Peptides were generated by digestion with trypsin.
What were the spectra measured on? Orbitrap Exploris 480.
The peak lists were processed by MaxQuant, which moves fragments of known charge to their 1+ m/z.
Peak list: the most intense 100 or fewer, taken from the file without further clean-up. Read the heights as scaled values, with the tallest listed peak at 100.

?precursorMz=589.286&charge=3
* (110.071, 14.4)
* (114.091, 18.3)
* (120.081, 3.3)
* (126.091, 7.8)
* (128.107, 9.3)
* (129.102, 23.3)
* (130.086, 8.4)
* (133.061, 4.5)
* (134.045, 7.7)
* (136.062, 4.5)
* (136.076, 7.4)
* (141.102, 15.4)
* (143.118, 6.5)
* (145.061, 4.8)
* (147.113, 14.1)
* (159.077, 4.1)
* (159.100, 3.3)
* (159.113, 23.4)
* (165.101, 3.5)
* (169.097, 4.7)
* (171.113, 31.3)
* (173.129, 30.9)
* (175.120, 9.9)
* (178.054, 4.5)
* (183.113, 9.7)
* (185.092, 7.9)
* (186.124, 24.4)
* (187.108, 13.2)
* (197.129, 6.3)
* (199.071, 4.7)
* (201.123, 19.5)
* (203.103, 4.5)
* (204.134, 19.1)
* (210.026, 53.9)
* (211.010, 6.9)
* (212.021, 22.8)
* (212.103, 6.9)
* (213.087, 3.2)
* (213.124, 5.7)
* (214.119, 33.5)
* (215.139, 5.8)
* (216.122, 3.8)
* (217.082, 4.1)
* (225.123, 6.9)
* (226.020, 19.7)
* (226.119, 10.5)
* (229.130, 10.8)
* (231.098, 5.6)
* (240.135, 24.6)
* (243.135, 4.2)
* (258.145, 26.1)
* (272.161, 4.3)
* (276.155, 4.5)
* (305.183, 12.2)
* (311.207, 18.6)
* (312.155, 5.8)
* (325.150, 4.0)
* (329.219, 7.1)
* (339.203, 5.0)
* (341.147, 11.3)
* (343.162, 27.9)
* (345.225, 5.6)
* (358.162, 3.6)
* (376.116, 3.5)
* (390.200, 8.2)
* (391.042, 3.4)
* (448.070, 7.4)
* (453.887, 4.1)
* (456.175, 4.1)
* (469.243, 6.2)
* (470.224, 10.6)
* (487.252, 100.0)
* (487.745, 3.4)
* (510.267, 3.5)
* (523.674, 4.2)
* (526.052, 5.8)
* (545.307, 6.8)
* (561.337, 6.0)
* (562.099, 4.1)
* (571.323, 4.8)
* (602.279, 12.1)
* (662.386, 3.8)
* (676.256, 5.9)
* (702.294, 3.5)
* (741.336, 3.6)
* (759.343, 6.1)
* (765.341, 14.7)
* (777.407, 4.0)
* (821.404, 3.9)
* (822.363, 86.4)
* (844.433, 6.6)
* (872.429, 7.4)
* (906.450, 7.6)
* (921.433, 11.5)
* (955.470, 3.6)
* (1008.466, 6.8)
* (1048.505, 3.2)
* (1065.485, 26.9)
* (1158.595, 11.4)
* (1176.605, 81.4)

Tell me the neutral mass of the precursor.
A neutral mass of 1764.836 Da follows from (m/z − 1.00728) × 3.

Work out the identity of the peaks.
147.113: y1 +K
276.155: y2 +E
390.200: y3 +N
487.252: y4 +P
602.279: y5 +D
765.341: y6 +Y
822.363: y7 +G
921.433: y8 +V
1008.466: y9 +S
1065.485: y10 +G
129.102: y1-H2O
130.086: y1-NH3
258.145: y2-H2O
469.243: y4-H2O
470.224: y4-NH3
341.147: internal PNE
456.175: internal DPNE
136.076: immonium Y

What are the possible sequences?
MVSRNLGSVGYDPNEK
Probability correct: 90%
Also possible: none in contention